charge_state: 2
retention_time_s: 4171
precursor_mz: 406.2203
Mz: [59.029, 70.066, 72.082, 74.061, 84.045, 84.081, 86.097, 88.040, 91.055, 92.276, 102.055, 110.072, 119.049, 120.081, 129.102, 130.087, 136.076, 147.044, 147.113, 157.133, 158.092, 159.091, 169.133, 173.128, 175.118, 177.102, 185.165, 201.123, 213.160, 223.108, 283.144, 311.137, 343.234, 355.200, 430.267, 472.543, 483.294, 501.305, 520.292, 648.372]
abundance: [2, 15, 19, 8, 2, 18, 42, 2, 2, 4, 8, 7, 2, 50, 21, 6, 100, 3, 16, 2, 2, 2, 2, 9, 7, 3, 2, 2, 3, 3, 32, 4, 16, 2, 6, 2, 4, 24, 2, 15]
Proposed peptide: YFASPVK (confidence 99%)
Mods: none
Elemental formula: C40H58N8O10
Calculated monoisotopic mass: 810.4276 Da
Mass error: -1.9 ppm
Intensity explained: 74%
Bonds covered: 5 of 6
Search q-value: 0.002
Protein match: Malate dehydrogenase (MDH1, B8BQC2)
Neutral mass: 810.426 Da
Fragment ions: y(1) +K (147.113), y(3) +PV (343.234), y(4) +S (430.267), y(5) +A (501.305), y(6) +F (648.372), b(2) +YF (311.137), y(1)-H2O (129.102), y(1)-NH3 (130.087), y(5)-H2O (483.294), a(2) (283.144), int(ASPV) (355.200), P immonium (70.066), V immonium (72.082), K-NH3 immonium (84.081), F immonium (120.081), Y immonium (136.076)

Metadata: The study asks how marine diatoms respond at the proteome level to scarce zinc and cobalt, and identifies two Zn/Co responsive proteins (ZCRP-A and ZCRP-B). In this dataset, Thalassiosira pseudonana cultures grown with added zinc (no cobalt) or with a range of added cobalt (no zinc) were analysed by label-free global proteomics. Protease for the digest: trypsin. Spectrometer: Q Exactive.